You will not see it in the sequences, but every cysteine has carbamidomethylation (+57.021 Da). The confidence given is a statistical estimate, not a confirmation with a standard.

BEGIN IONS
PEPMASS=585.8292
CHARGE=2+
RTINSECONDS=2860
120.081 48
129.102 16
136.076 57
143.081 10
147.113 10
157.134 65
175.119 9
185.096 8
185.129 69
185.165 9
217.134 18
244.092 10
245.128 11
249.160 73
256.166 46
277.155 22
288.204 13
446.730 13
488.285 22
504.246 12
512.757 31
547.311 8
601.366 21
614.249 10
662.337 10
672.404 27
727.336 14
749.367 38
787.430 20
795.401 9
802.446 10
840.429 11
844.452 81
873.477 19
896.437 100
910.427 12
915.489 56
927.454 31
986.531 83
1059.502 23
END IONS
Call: ALAAGDAIAEIR, probability 99%
Chemical formula: C50H87N15O17; Theoretical neutral mass: 1169.6404 Da; Backbone bonds with an ion: 9 of 11; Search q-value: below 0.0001; Organism: Mus musculus; Measured neutral mass: 1169.644 Da; Order not fixed by the main ion series: A1-L2, A9-E10
Fragment assignments: y1 = 175.119, y2 = 288.204, y4 = 488.285, y5 = 601.366, y6 = 672.404, y7 = 787.430, y8 = 844.452, y9 = 915.489, y10 = 986.531, b2 = 185.129, b3 = 256.166, a2 = 157.134, internal AA = 143.081, internal AGD = 244.092
Probably mixed in: LYFSDATLDK, charge 2, m/z 586.79; its peaks: y1 = 147.113, b2 = 277.155, y5 = 547.311, y6 = 662.337, y7 = 749.367, y8 = 896.437, y9 = 1059.502

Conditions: Organism: Mus musculus. Experimental condition: material: primary myoblasts; genotype: floxed control (Tnf flox); time: 2 days differentiation; extract: cytoplasmic protein fraction. The sample was digested using trypsin. For these measurements the instrument was Orbitrap Exploris 480 and fragmentation was done by HCD.